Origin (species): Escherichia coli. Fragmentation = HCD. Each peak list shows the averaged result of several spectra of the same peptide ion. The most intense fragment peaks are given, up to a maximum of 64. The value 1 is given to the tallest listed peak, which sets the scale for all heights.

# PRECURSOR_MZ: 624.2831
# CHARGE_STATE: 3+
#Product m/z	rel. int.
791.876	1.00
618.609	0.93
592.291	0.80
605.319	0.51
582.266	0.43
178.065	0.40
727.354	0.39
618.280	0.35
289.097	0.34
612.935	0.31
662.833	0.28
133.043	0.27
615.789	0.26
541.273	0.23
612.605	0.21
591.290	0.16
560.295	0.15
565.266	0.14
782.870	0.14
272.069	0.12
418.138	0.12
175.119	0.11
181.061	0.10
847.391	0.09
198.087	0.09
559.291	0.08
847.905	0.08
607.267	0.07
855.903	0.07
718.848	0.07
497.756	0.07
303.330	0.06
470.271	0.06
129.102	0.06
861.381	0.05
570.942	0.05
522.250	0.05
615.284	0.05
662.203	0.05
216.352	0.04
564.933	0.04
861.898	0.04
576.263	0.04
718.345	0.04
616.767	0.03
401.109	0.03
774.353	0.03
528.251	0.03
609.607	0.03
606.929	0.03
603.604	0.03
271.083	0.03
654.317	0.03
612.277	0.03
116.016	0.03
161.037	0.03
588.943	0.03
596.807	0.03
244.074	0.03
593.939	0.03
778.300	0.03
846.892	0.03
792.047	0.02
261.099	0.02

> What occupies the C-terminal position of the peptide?
Arginine [R].

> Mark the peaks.
a1+ 133.043; y1+ 175.119; a2+ 261.099; b2-H2O+ 271.083; b2-NH3+ 272.069; b2+ 289.097; b3-NH3+ 401.109; b3+ 418.138; y8++ 497.756; y13+++ 528.251; y9++ 541.273; y14+++ 570.942; y10-NH3++ 596.807; y10++ 605.319; precursor-H2O+++ 618.280; precursor-NH3+++ 618.609; y11-NH3++ 654.317; b5+ 662.203; y11++ 662.833; y12-H2O++ 718.345; y12-NH3++ 718.848; y12++ 727.354; y13-H2O++ 782.870; y13++ 791.876; y14-H2O++ 846.892; y14-NH3++ 847.391; y14-NH3++ iso1 847.905; y14++ 855.903

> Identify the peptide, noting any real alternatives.
C[Carbamidomethyl]QEEDKSTNRPYTSR
Confidence: 0.99